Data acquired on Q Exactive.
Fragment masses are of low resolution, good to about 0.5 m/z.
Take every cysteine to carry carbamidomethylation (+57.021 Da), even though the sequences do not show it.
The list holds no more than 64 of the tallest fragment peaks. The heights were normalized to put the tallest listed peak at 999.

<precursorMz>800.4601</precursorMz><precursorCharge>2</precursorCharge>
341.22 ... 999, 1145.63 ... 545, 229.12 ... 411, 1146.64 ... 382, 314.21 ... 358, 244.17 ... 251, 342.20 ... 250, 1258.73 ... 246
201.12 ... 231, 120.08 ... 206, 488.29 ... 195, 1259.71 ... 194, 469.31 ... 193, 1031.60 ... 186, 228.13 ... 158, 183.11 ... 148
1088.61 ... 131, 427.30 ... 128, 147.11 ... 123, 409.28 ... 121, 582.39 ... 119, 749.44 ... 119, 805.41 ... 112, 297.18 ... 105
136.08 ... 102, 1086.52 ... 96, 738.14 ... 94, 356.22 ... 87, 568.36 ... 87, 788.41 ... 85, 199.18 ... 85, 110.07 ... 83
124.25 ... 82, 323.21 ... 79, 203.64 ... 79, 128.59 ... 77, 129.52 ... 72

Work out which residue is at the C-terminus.
K, that is, lysine.

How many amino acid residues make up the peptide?
A total of 13 residues.

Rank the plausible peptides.
- VKLNLVQHVRS(+79.97)VK (99%)

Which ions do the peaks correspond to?
341.22 → b3
1145.63 → y9
229.12 → y2-NH3
1146.64 → y9 isotope
1031.60 → b9
228.13 → b2
427.30 → a4
147.11 → y1
805.41 → y6
568.36 → b5
788.41 → y6-NH3
110.07 → H immonium
323.21 → b3-H2O